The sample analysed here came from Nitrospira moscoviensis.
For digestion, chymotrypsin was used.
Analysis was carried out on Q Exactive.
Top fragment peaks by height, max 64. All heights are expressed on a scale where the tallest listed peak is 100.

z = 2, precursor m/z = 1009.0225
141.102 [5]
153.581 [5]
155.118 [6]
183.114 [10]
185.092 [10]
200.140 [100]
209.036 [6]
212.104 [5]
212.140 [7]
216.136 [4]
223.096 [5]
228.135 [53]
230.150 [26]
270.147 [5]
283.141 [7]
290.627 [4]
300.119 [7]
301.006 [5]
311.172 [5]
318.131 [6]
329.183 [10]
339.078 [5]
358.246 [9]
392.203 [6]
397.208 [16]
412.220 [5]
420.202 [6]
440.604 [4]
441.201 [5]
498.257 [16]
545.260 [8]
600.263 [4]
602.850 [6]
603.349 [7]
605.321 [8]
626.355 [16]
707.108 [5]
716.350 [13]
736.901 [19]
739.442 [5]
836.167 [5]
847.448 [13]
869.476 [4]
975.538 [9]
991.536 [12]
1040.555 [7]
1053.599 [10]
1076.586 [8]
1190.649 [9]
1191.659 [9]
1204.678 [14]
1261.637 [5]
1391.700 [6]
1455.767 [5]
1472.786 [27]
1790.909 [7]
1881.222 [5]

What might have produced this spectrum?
{"NITTDPNAHGKEIKTKSY": "99%"}

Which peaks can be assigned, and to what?
200.140 (a2); 228.135 (b2); 1472.786 (y13); 230.150 (internal KT); 736.901 (y13^2); 498.257 (y4); 626.355 (y5); 397.208 (y3); 1053.599 (y9); 329.183 (b3); 1191.659 (y10 M+1); 358.246 (internal KTK); 1190.649 (y10); 545.260 (b5); 605.321 (internal PNAHGK); 212.140 (internal KT-H2O); 300.119 (internal TTD-H2O); 283.141 (internal PNA); 318.131 (internal TTD); 1391.700 (b13); 420.202 (internal PNAH); 739.442 (y6); 212.104 (internal PN); 311.172 (b3-H2O); 1455.767 (y13-NH3); 412.220 (b4-H2O); 216.136 (internal KS)

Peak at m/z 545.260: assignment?
The peak at m/z 545.260 is assigned to b5, which represents the first 5 residues (NITTD), charge 1+.

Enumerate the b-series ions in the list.
b2, b3, b5 and b13.